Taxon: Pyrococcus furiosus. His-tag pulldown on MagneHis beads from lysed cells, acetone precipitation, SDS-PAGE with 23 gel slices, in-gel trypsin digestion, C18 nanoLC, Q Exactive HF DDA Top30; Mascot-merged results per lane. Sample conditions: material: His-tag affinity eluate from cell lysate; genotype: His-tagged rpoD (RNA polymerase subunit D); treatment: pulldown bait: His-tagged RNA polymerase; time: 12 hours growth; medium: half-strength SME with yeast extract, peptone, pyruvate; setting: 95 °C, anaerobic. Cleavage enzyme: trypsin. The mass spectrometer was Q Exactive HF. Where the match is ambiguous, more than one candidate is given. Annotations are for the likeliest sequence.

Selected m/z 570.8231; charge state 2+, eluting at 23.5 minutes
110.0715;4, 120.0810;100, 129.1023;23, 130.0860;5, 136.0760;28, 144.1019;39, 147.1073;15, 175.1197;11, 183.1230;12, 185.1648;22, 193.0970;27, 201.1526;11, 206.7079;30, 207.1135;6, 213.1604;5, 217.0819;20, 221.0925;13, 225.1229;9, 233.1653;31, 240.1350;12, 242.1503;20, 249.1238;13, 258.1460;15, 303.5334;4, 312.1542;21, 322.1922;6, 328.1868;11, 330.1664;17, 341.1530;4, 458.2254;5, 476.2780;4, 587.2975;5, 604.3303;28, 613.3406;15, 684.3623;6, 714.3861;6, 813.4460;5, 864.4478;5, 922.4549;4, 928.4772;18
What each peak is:
- y1+, 175.1197
- y4+, 476.2780
- y5+, 613.3406
- y6+, 714.3861
- y7+, 813.4460
- y8+, 928.4772
- b2+, 213.1604
- b3+, 328.1868
- a2+, 185.1648
- imm H, 110.0715
Candidate: LVDVTHSITR (almost certain, 99%)
Matched intensity: 16% | Protein: Hydroxide adenosyltransferase (PF0459, Q8U3K7) | Residues: 31-40 | Species: Pyrococcus furiosus | Measured neutral mass: 1139.632 Da